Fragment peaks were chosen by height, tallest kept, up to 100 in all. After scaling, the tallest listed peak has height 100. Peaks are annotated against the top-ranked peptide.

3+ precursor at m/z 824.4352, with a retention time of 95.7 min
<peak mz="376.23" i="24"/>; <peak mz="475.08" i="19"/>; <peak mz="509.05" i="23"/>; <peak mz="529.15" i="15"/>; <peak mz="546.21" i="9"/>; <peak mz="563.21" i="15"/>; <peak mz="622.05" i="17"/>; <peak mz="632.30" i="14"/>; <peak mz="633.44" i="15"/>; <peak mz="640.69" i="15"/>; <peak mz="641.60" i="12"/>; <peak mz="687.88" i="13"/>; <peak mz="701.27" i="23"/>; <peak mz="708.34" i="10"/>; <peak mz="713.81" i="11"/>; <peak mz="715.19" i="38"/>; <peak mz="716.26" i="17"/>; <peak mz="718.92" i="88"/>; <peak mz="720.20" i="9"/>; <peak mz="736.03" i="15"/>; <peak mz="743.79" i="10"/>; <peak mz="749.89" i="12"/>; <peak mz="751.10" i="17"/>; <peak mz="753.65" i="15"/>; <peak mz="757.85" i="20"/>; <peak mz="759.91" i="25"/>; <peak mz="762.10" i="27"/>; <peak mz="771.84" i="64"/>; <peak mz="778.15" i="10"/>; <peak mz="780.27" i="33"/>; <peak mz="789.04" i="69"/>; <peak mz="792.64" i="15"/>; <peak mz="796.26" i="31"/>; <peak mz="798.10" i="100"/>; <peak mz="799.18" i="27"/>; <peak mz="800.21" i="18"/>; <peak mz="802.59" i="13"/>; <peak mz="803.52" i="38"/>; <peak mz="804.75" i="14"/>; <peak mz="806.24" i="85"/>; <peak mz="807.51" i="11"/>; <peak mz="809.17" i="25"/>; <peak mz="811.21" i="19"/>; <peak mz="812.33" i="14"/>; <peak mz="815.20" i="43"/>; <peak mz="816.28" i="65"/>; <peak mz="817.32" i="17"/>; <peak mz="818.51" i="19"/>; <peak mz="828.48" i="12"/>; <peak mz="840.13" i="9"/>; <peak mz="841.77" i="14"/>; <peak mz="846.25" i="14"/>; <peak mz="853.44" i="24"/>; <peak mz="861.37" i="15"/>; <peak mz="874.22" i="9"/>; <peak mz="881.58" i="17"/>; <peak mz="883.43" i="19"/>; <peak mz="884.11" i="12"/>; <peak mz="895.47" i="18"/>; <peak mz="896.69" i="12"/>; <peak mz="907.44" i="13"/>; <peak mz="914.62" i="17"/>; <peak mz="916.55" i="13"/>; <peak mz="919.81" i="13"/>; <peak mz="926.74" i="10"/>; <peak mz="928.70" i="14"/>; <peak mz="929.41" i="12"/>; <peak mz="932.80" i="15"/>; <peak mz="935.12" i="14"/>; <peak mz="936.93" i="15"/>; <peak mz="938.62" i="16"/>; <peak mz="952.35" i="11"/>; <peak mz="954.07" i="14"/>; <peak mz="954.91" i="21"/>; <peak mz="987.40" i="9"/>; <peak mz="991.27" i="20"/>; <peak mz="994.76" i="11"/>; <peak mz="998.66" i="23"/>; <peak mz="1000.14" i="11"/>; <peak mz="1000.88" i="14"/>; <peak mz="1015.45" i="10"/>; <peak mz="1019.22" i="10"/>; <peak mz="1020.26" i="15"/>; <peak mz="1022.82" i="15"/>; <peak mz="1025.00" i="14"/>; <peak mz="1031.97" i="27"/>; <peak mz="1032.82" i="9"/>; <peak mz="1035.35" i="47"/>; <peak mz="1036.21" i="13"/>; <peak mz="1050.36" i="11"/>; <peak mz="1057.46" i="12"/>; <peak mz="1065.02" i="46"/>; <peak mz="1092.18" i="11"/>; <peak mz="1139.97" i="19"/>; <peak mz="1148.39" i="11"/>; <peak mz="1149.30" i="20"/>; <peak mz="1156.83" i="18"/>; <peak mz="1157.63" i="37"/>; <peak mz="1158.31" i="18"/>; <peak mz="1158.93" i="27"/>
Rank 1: unknown
Measured neutral mass: 2470.284 Da

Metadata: The sample material stems from Mus musculus. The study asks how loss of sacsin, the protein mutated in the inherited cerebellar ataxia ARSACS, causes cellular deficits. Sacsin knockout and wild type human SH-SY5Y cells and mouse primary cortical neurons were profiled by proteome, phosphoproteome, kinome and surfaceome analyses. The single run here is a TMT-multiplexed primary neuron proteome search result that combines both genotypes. Proteins were cut into peptides with trypsin. The technique used to fragment the peptides was CID. The fragment scans are low resolution (about ±0.5 m/z).